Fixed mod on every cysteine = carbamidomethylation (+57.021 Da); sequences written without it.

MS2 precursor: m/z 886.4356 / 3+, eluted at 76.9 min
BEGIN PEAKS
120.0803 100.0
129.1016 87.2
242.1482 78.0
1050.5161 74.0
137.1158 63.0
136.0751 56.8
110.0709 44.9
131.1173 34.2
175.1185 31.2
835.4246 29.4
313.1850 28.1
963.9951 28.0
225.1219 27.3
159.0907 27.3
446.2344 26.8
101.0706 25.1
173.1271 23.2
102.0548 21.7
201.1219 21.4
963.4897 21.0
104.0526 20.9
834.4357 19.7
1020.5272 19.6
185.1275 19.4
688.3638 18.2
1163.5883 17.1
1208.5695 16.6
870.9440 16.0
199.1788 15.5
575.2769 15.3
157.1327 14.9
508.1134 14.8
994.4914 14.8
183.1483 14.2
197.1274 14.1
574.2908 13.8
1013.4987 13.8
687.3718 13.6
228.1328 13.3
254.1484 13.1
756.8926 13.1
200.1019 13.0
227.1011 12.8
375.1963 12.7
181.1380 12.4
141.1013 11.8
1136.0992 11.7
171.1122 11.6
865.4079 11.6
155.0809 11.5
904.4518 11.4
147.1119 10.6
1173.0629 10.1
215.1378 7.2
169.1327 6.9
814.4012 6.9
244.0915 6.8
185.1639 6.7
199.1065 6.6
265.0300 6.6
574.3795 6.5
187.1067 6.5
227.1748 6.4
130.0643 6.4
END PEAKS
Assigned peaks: imm. Q (101.0706) | imm. E (102.0548) | imm. M (104.0526) | imm. F (120.0803) | y1 (175.1185) | b2-NH3 (225.1219) | b2 (242.1482) | b3 (313.1850) | y3 (375.1963) | y4 (446.2344) | y5 (574.2908) | y6 (687.3718) | y7 (834.4357) | y15²⁺ (904.4518) | y8 (963.4897) | y17²⁺ (1013.4987) | y9 (1050.5161) | y10 (1163.5883) | y20²⁺ (1173.0629) | y21²⁺ (1208.5695)
Peptide call: IQASTMAFKQMEQISQ(deam)FLQAAER
Probability: 60%
Close rivals: IQASTMAFKQMEQISQFLQ(deam)AAER (prob. 40%)
Same sequence; the site is what is uncertain.
Protein: Transgelin-2 (TAGLN2, P37802); Observed mass: 2656.285 Da

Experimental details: Taxon: Homo sapiens. Sample details: material: cell lysate; method: SILAC, Q Exactive; silac pair: MCF-10A vs MCF-7. Digested with trypsin. Peptide fragmentation: HCD.